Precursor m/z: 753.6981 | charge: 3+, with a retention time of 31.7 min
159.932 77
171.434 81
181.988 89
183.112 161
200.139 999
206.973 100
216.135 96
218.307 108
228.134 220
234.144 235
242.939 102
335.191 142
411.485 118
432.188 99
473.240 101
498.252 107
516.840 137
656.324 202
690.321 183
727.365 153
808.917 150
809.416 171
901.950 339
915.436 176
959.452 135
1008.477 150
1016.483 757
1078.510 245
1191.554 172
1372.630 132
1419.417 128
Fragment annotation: 234.144 [y2+ +SK], 335.191 [y3+ +T], 498.252 [y4+ +Y], 656.324 [y6+ +TG], 727.365 [y7+ +A], 915.436 [y9+ +ST], 1078.510 [y10+ +Y], 1191.554 [y11+ +P[Oxidation]], 808.917 [y15++], 901.950 [y17++ +GE], 959.452 [y18++ +D], 1016.483 [y19++ +N], 228.134 [b2+ +NI], 216.135 [y2-H2O+], 200.139 [a2+], 809.416 [y15++ M+1]
Match: NINDGEAVRVP[Oxidation]YSTATGYTSK 0.90
Modifications: oxidation on P11 | Molecular formula: C96H151N27O36 | Calculated monoisotopic mass: 2258.0815 Da | Matched intensity: 71% | Organism: Flavobacterium johnsoniae | Measured neutral mass: 2258.072 Da

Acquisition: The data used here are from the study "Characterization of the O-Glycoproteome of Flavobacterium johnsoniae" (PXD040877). Sample origin: Flavobacterium johnsoniae UW101. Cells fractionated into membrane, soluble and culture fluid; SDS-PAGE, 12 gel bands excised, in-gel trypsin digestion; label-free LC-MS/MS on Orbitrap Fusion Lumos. Sample details: strain: UW101; extract: SDS-PAGE gel bands, trypsin digest. The sample was digested using trypsin. The experiment used Orbitrap Fusion Lumos as its mass spectrometer.